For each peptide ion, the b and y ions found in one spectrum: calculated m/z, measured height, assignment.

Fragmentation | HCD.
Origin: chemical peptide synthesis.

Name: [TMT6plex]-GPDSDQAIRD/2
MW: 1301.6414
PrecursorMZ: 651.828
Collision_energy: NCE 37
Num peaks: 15
287.192 25 b1
290.146 8 y2
403.230 4 y3
474.267 4 y4
499.271 80 b3
585.309 60 b9(2+)
586.303 9 b4
602.326 100 y5
701.330 91 b5
804.385 69 y7
829.389 22 b6
900.426 41 b7
919.412 7 y8
1013.510 11 b8
1016.464 16 y9

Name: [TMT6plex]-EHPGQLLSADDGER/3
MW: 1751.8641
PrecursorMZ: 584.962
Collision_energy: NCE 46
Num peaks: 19
175.119 29 y1
248.639 8 b2(2+)
297.166 5 b3(2+)
304.162 1 y2
325.677 23 b4(2+)
359.213 67 b1
361.183 54 y3
389.706 17 b5(2+)
446.248 1 b6(2+)
476.210 20 y4
496.272 100 b2
591.237 4 y5
593.324 2 b3
650.346 14 b4
662.274 4 y6
749.306 14 y7
778.405 5 b5
862.390 7 y8
975.474 2 y9

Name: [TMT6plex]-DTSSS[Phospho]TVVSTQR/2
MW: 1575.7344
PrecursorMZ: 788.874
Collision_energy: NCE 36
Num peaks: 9
175.119 100 y1
303.178 15 y2
345.197 84 b1
404.225 13 y3
446.245 30 b2
491.257 33 y4
533.277 27 b3
590.326 22 y5
620.309 12 b4

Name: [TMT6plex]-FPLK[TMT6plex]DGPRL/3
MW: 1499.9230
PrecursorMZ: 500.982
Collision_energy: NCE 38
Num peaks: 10
132.102 3 y1
377.239 25 b1
385.256 1 y3
442.277 83 y4
472.820 13 b4(2+)
530.334 100 b5(2+)
558.845 15 b6(2+)
562.853 20 y8(2+)
587.375 1 b3
607.371 1 b7(2+)

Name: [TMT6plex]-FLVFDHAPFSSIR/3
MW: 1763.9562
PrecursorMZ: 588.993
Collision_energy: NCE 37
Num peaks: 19
175.119 10 y1
288.203 1 y2
353.698 7 y6(2+)
375.235 2 y3
377.239 8 b1
462.267 8 y4
490.323 18 b2
494.776 27 b6(2+)
530.295 5 b7(2+)
589.391 38 b3
609.336 10 y5
706.388 100 y6
736.460 10 b4
777.425 21 y7
851.486 94 b5
914.484 4 y8
988.545 3 b6
1029.511 2 y9
1059.583 1 b7

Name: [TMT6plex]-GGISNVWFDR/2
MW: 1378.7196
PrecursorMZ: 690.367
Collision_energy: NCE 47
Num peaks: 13
175.119 100 y1
287.192 14 b1
290.146 9 y2
344.213 30 b2
437.214 7 y3
457.297 29 b3
544.329 33 b4
623.294 7 y4
658.372 93 b5
722.362 2 y5
757.441 16 b6
836.405 2 y6
923.437 3 y7

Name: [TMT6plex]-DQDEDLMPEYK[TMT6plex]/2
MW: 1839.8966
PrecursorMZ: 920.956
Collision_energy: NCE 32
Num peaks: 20
345.197 23 b1
376.276 25 y1
473.256 9 b2
539.339 32 y2
588.283 40 b3
668.382 4 y3
717.325 11 b4
765.434 100 y4
832.352 76 b5
896.475 22 y5
945.436 49 b6
1009.559 23 y6
1076.477 57 b7
1124.586 7 y7
1173.530 1 b8
1253.629 12 y8
1302.572 10 b9
1368.655 4 y9
1465.635 4 b10
1496.714 4 y10

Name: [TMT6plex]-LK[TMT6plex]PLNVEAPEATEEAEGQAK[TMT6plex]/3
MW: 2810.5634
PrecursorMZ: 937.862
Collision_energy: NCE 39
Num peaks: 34
343.254 10 b1
350.760 14 b2(2+)
376.276 39 y1
399.286 2 b3(2+)
447.313 34 y2
455.828 12 b4(2+)
512.850 79 b5(2+)
562.384 33 b6(2+)
575.371 9 y3
626.905 100 b7(2+)
632.393 47 y4
662.424 55 b8(2+)
700.512 36 b2
710.950 2 b9(2+)
761.435 22 y5
775.471 15 b10(2+)
810.990 5 b11(2+)
832.473 24 y6
861.514 2 b12(2+)
910.649 4 b4
926.035 1 b13(2+)
961.515 13 y7
990.556 1 b14(2+)
1024.692 15 b5
1090.558 9 y8
1123.760 8 b6
1191.605 9 y9
1252.803 19 b7
1262.643 5 y10
1323.840 15 b8
1391.685 3 y11
1488.738 9 y12
1549.935 1 b10
1559.775 1 y13

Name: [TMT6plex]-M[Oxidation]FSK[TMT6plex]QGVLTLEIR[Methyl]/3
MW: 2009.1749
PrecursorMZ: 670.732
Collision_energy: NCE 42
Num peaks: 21
189.135 75 y1
302.219 100 y2
377.206 4 b1
431.261 5 y3
484.786 2 b4(2+)
544.345 7 y4
548.815 2 b5(2+)
577.326 6 b6(2+)
626.860 5 b7(2+)
645.393 9 y5
683.402 6 b8(2+)
700.445 9 y10(2+)
733.926 5 b9(2+)
743.961 8 y11(2+)
758.477 20 y6
817.496 12 y12(2+)
857.545 4 y7
914.567 12 y8
968.564 4 b4
1042.625 7 y9
1096.623 2 b5

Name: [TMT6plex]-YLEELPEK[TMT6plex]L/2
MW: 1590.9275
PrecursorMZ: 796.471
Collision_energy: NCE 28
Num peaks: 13
393.234 41 b1
489.360 24 y2
506.318 27 b2
635.360 29 b3
715.455 100 y4
730.924 98 b8(2+)
764.403 46 b4
828.539 31 y5
877.487 63 b5
957.582 18 y6
1086.624 18 y7
1103.582 9 b7
1199.708 15 y8

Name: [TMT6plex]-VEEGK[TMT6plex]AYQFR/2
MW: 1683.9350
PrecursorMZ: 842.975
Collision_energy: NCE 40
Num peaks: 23
175.119 100 y1
322.187 19 y2
329.239 61 b1
450.246 16 y3
458.281 46 b2
501.305 12 b5(2+)
536.824 13 b6(2+)
549.817 13 y7(2+)
587.324 32 b3
613.309 17 y4
614.338 14 y8(2+)
618.355 20 b7(2+)
644.345 12 b4
678.859 5 y9(2+)
682.385 26 b8(2+)
684.346 22 y5
755.919 8 b9(2+)
1001.603 15 b5
1098.626 52 y7
1227.668 27 y8
1235.704 11 b7
1356.711 33 y9
1363.762 10 b8